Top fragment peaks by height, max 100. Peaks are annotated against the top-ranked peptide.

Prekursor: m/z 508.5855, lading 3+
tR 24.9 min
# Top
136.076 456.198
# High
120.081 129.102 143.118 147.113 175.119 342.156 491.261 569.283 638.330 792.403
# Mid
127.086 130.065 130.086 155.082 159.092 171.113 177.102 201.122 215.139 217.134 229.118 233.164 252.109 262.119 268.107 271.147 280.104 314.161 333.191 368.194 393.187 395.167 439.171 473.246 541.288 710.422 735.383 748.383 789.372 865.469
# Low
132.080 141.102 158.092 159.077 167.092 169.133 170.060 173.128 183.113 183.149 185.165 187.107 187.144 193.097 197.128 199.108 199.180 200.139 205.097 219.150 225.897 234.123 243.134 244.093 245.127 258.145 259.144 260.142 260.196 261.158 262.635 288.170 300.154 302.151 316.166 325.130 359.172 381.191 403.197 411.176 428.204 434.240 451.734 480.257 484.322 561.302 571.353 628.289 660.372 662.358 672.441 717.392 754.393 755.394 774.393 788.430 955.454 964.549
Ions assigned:
* 120.081 = Imm-F
* 127.086 = internal GP-CO
* 129.102 = y1-H2O
* 130.086 = y1-NH3
* 136.076 = Imm-Y
* 147.113 = y1
* 155.082 = internal GP
* 159.077 = internal GT
* 159.092 = Imm-W
* 177.102 = a1
* 205.097 = b1
* 217.134 = internal PF-CO
* 245.127 = internal PF
* 252.109 = internal HN
* 302.151 = internal GPF
* 314.161 = a2
* 316.166 = y2-NH3
* 333.191 = y2
* 342.156 = b2
* 359.172 = internal GPFG
* 368.194 = y6++
* 403.197 = internal PFGT
* 428.204 = a3
* 434.240 = y3
* 439.171 = b3-NH3
* 456.198 = b3
* 473.246 = y4-H2O
* 491.261 = y4
* 541.288 = a4
* 569.283 = b4
* 638.330 = y5
* 735.383 = y6
* 774.393 = y7-H2O
* 789.372 = b6
* 792.403 = y7
Interpretation: (+57.02)-FHNIYGPFGTWK
Chance of being right: 80%
Alternatives: FH(+57.02)NIYGPFGTWK 10%
Protein: GDP-mannose 3,5-epimerase (At5g28840, Q93VR3); Protein positions: 201-212; Taxon: Arabidopsis thaliana; Precursor neutral mass: 1522.735 Da

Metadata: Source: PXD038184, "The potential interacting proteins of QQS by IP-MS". The origin of the sample is Arabidopsis thaliana. Conditions of this sample: material: anthers; time: flower stage 12-15; extract: immunoprecipitate. Protease for the digest: trypsin. MS/MS on LTQ, fragmentation by HCD.